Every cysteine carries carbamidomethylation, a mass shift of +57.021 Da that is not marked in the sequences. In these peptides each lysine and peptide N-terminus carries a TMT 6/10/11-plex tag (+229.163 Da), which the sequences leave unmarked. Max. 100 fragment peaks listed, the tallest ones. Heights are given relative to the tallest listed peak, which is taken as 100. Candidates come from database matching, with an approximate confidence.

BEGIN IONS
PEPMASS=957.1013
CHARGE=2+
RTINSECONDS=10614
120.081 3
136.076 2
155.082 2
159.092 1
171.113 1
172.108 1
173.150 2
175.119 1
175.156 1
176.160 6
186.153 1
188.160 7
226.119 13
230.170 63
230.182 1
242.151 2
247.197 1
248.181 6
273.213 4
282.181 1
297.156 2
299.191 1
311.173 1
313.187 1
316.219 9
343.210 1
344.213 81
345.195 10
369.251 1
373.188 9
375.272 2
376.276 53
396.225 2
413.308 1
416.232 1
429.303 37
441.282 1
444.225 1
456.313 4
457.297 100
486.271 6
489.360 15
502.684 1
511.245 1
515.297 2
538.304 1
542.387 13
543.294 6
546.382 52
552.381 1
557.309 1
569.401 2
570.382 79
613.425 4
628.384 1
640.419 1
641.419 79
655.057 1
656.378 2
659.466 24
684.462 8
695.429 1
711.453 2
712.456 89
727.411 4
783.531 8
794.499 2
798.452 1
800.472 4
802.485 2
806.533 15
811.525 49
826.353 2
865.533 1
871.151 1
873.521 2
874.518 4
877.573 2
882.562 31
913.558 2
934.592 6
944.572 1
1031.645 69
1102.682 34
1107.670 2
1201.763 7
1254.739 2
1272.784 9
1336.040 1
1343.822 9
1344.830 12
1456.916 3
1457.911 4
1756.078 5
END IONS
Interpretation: NLIAAVAPGAFLGLK
P(correct): 99%
Modifications: only the fixed ones
Theoretical neutral mass: 1912.1915 Da
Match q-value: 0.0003
Organism: Homo sapiens
Order taken from the database: none
Fragment matches:
376.28 y1
489.36 y2
546.38 y3
659.47 y4
806.53 y5
877.57 y6
934.59 y7
1031.65 y8
1102.68 y9
1272.78 y11
1343.82 y12
1456.92 y13
344.21 b1
457.30 b2
570.38 b3
641.42 b4
712.46 b5
811.53 b6
882.56 b7
1107.67 b10
1254.74 b11
628.38 y11-NH3^2
695.43 b5-NH3
794.50 b6-NH3
865.53 b7-NH3
316.22 a1
429.30 a2
542.39 a3
613.43 a4
684.46 a5
783.53 a6
155.08 int(PG)
171.11 int(AV)
226.12 int(APG)
242.15 int(AAV)
297.16 int(APGA)
313.19 int(AAVA)
369.25 int(LIAA)
373.19 int(PGAF)
486.27 int(PGAFL)
543.29 int(PGAFLG)
120.08 imm(F)
230.17 intact tag
1344.83 y12 13C
1457.91 y13 13C

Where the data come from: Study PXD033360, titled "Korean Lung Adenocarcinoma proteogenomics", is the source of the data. Organism(s): Homo sapiens. Sample conditions: material: lung tissue; clinical group: never-smoker lung adenocarcinoma without EGFR or ALK alteration; extract: tryptic peptides, high-pH reversed-phase fraction, global proteome; fraction: 14. Protein cleavage by trypsin. Mass spectrometer: Q Exactive. Fragmentation method: HCD.